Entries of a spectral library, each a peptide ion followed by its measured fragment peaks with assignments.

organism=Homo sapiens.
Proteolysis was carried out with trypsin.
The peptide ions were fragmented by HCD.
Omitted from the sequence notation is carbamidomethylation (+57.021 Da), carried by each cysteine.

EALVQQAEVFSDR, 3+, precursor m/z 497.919
- mz = 111.04; rel = 19
- mz = 120.08; rel = 36; annotation = imm(F)
- mz = 129.05; rel = 28
- mz = 129.07; rel = 7
- mz = 129.10; rel = 8
- mz = 143.08; rel = 22
- mz = 147.06; rel = 16
- mz = 147.11; rel = 4
- mz = 155.08; rel = 7
- mz = 173.09; rel = 9; annotation = a2
- mz = 175.12; rel = 35; annotation = y1
- mz = 183.08; rel = 7; annotation = b2-H2O
- mz = 183.11; rel = 4
- mz = 185.16; rel = 7
- mz = 191.08; rel = 20
- mz = 201.09; rel = 24; annotation = b2
- mz = 201.12; rel = 11
- mz = 219.08; rel = 8
- mz = 219.15; rel = 7
- mz = 228.13; rel = 12; annotation = internal VQ
- mz = 240.10; rel = 10
- mz = 257.12; rel = 11; annotation = internal QQ
- mz = 262.63; rel = 8; annotation = y4²⁺
- mz = 271.15; rel = 7
- mz = 290.15; rel = 6; annotation = y2
- mz = 296.16; rel = 15; annotation = b3-H2O
- mz = 297.24; rel = 7
- mz = 311.13; rel = 11; annotation = internal QAE-H2O
- mz = 311.26; rel = 7
- mz = 314.17; rel = 18; annotation = b3
- mz = 329.15; rel = 4; annotation = internal QAE
- mz = 350.98; rel = 9
- mz = 356.19; rel = 4; annotation = internal VQQ
- mz = 357.25; rel = 15
- mz = 360.15; rel = 7; annotation = y3-NH3
- mz = 367.23; rel = 16
- mz = 377.18; rel = 44; annotation = y3
- mz = 391.74; rel = 11
- mz = 395.23; rel = 15; annotation = b4-H2O
- mz = 406.06; rel = 5
- mz = 413.24; rel = 12; annotation = b4
- mz = 439.19; rel = 3
- mz = 440.18; rel = 10
- mz = 467.22; rel = 3; annotation = y8-H2O²⁺
- mz = 479.82; rel = 8
- mz = 507.22; rel = 3; annotation = y4-NH3
- mz = 523.29; rel = 7; annotation = b5-H2O
- mz = 524.24; rel = 100; annotation = y4
- mz = 531.25; rel = 11; annotation = y9-H2O²⁺
- mz = 541.30; rel = 10; annotation = b5
- mz = 588.34; rel = 3
- mz = 619.35; rel = 6
- mz = 623.31; rel = 77; annotation = y5
- mz = 651.35; rel = 10; annotation = b6-H2O
- mz = 669.36; rel = 8; annotation = b6
- mz = 690.38; rel = 7
- mz = 722.39; rel = 4; annotation = b7-H2O
- mz = 734.35; rel = 14; annotation = y6-H2O
- mz = 740.40; rel = 3; annotation = b7
- mz = 752.36; rel = 50; annotation = y6
- mz = 768.39; rel = 8
- mz = 777.41; rel = 45
- mz = 823.39; rel = 26; annotation = y7
- mz = 951.46; rel = 8; annotation = y8
Chance of being right: 99%

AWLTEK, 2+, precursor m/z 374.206
- mz = 120.08; rel = 2
- mz = 129.10; rel = 17; annotation = y1-H2O
- mz = 130.07; rel = 5
- mz = 130.09; rel = 11; annotation = y1-NH3
- mz = 132.08; rel = 28
- mz = 136.08; rel = 2
- mz = 145.06; rel = 2
- mz = 145.07; rel = 39
- mz = 147.05; rel = 16
- mz = 147.11; rel = 22; annotation = y1
- mz = 158.08; rel = 3
- mz = 159.09; rel = 10; annotation = imm(W)
- mz = 169.13; rel = 7
- mz = 170.06; rel = 7
- mz = 185.11; rel = 3
- mz = 185.13; rel = 2
- mz = 187.09; rel = 68
- mz = 187.14; rel = 3; annotation = internal LT-CO
- mz = 189.09; rel = 20
- mz = 191.07; rel = 4
- mz = 197.13; rel = 12; annotation = internal LT-H2O
- mz = 213.10; rel = 4
- mz = 215.14; rel = 6; annotation = internal LT
- mz = 217.14; rel = 8
- mz = 230.13; rel = 58; annotation = a2
- mz = 231.10; rel = 2; annotation = internal TE
- mz = 233.12; rel = 13
- mz = 240.13; rel = 7
- mz = 250.99; rel = 8
- mz = 255.15; rel = 6
- mz = 258.12; rel = 42; annotation = b2
- mz = 258.15; rel = 20; annotation = y2-H2O
- mz = 270.98; rel = 5
- mz = 272.18; rel = 5; annotation = internal WL-CO
- mz = 276.16; rel = 27; annotation = y2
- mz = 285.01; rel = 12
- mz = 286.01; rel = 15
- mz = 287.01; rel = 41
- mz = 289.01; rel = 4
- mz = 300.17; rel = 3; annotation = internal WL
- mz = 301.06; rel = 2
- mz = 305.02; rel = 3
- mz = 321.17; rel = 21
- mz = 326.17; rel = 9; annotation = internal LTE-H2O
- mz = 328.21; rel = 4
- mz = 330.17; rel = 13; annotation = y5-NH3²⁺
- mz = 338.69; rel = 2; annotation = y5²⁺
- mz = 344.18; rel = 2; annotation = internal LTE
- mz = 355.07; rel = 13
- mz = 356.07; rel = 30
- mz = 357.07; rel = 45
- mz = 357.21; rel = 7
- mz = 359.07; rel = 9
- mz = 359.19; rel = 3; annotation = y3-H2O
- mz = 377.20; rel = 40; annotation = y3
- mz = 387.19; rel = 6
- mz = 401.22; rel = 2; annotation = internal WLT
- mz = 403.21; rel = 3
- mz = 472.28; rel = 29; annotation = y4-H2O
- mz = 490.29; rel = 100; annotation = y4
- mz = 502.28; rel = 14
- mz = 506.27; rel = 3
- mz = 633.32; rel = 5
- mz = 676.37; rel = 18; annotation = y5
Chance of being right: 99%